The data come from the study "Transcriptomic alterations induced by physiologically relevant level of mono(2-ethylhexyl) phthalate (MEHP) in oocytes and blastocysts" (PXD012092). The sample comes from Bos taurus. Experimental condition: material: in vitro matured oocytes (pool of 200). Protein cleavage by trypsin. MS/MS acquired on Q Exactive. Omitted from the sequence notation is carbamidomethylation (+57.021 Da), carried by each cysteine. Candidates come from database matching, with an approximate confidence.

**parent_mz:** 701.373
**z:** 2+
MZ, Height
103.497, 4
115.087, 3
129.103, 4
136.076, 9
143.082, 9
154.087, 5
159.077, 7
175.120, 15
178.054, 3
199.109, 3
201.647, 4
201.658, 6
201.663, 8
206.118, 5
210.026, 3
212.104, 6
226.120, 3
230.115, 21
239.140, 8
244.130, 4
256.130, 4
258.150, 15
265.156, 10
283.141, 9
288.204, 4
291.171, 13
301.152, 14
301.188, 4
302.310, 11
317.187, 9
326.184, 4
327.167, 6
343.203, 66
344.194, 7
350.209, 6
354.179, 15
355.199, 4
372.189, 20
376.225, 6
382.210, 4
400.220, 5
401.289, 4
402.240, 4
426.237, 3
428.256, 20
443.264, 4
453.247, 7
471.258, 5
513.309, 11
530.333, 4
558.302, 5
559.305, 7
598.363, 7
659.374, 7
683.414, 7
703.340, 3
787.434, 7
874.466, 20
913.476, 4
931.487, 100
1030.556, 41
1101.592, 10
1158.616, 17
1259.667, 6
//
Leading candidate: AATGAVGSQEELLR
Probability: 0.99
Formula: C58H100N18O22
Cleavages seen: 12 of 13
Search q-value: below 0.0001
Protein: [F-actin]-monooxygenase MICAL1 (MICAL1, F1MH07)
Position in protein: 503-516
Taxon: Bos taurus
Measured neutral mass: 1400.731 Da
Peak labels:
175.12	y1
288.20	y2
401.29	y3
530.33	y4
659.37	y5
787.43	y6
874.47	y7
931.49	y8
1030.56	y9
1101.59	y10
1158.62	y11
1259.67	y12
143.08	b2
244.13	b3
301.15	b4
372.19	b5
471.26	b6
513.31	y4-NH3
913.48	y8-H2O
226.12	b3-H2O
283.14	b4-H2O
354.18	b5-H2O
453.25	b6-H2O
115.09	a2
344.19	a5
443.26	a6
159.08	TG internal
212.10	ATG-H2O internal
230.12	ATG internal